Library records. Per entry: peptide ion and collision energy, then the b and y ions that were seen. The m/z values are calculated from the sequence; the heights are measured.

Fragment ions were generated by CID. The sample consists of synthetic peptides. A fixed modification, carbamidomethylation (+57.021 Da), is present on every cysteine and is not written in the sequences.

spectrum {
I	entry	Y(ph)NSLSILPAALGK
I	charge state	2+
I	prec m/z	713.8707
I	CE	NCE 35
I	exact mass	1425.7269
peak  m/z  height  Ion
1  204.134  2  y2+
2  317.218  7  y3+
3  358.080  23  b2+
4  388.255  3  y4+
5  445.112  7  b3+
6  459.293  1  y5+
7  556.345  100  y6+
8  558.196  6  b4+
9  592.356  1  y12++
10  645.228  5  b5+
11  669.429  82  y7+
12  758.312  19  b6+
13  782.513  19  y8+
14  869.545  61  y9+
15  871.396  38  b7+
16  982.630  12  y10+
17  1039.486  2  b9+
18  1069.662  16  y11+
19  1110.523  7  b10+
20  1223.607  15  b11+
21  1280.629  1  b12+
}

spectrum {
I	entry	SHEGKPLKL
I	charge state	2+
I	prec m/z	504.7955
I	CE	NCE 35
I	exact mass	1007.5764
peak  m/z  height  Ion
1  225.098  48  b2+
2  260.197  6  y2+
3  354.141  22  b3+
4  373.281  1  y3+
5  375.201  2  b7++
6  411.162  2  b4+
7  439.248  100  b8++
8  461.279  13  y8++
9  470.334  14  y4+
10  539.257  7  b5+
11  598.429  2  y5+
12  636.310  3  b6+
13  655.450  23  y6+
14  749.394  13  b7+
15  784.493  42  y7+
}

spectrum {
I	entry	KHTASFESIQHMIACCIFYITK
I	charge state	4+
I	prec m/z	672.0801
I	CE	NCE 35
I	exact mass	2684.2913
peak  m/z  height  Ion
1  248.160  11  y2+
2  262.658  2  y4++
3  266.161  2  b2+
4  267.801  1  b7+++
5  296.812  2  b8+++
6  334.507  1  b9+++
7  336.192  5  y5++
8  336.677  3  b6++
9  361.245  13  y3+
10  367.209  4  b3+
11  377.193  2  b10+++
12  392.734  6  y6++
13  401.198  6  b7++
14  422.879  8  b11+++
15  438.246  3  b4+
16  444.714  8  b8++
17  466.559  11  b12+++
18  472.749  11  y7++
19  501.256  10  b9++
20  504.254  18  b13+++
21  519.586  5  y12+++
22  524.308  26  y4+
23  525.278  22  b5+
24  527.933  32  b14+++
25  552.764  40  y8++
26  565.285  10  b10++
27  581.276  26  b15+++
28  588.283  42  y9++
29  599.966  11  y14+++
30  628.977  24  y15+++
31  633.815  20  b11++
32  634.620  39  b16+++
33  699.335  23  b12++
34  710.345  6  y11++
35  721.014  10  y17+++
36  721.338  24  b18+++
37  750.025  6  y18+++
38  755.877  100  b13++
39  773.704  15  y19+++
40  775.692  23  b19+++
41  778.875  9  y12++
42  784.460  43  y6+
43  791.396  73  b14++
44  801.389  11  b7+
45  807.386  12  y20+++
46  813.387  34  b20+++
47  842.904  19  y13++
48  847.069  33  b21+++
49  853.073  11  y21+++
50  871.411  46  b15++
51  888.421  8  b8+
52  899.446  19  y14++
53  942.962  19  y15++
54  944.491  28  y7+
55  951.426  58  b16++
56  1001.505  2  b9+
57  1007.483  16  y16++
58  1081.503  6  b18++
59  1104.522  4  y8+
60  1124.534  1  y18++
61  1129.564  1  b10+
62  1163.034  1  b19++
63  1175.559  9  y9+
}

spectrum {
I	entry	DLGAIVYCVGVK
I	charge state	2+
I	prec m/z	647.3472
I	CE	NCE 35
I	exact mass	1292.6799
peak  m/z  height  Ion
1  229.118  6  b2+
2  246.181  5  y2+
3  286.140  16  b3+
4  303.203  10  y3+
5  357.177  36  b4+
6  402.271  5  y4+
7  469.262  1  y8++
8  470.261  47  b5+
9  504.781  1  y9++
10  533.292  8  y10++
11  562.302  19  y5+
12  569.329  44  b6+
13  589.834  2  y11++
14  725.365  68  y6+
15  732.393  13  b7+
16  824.433  100  y7+
17  892.423  4  b8+
18  937.518  53  y8+
19  991.492  12  b9+
20  1008.555  3  y9+
21  1048.513  10  b10+
22  1065.576  16  y10+
23  1147.582  13  b11+
}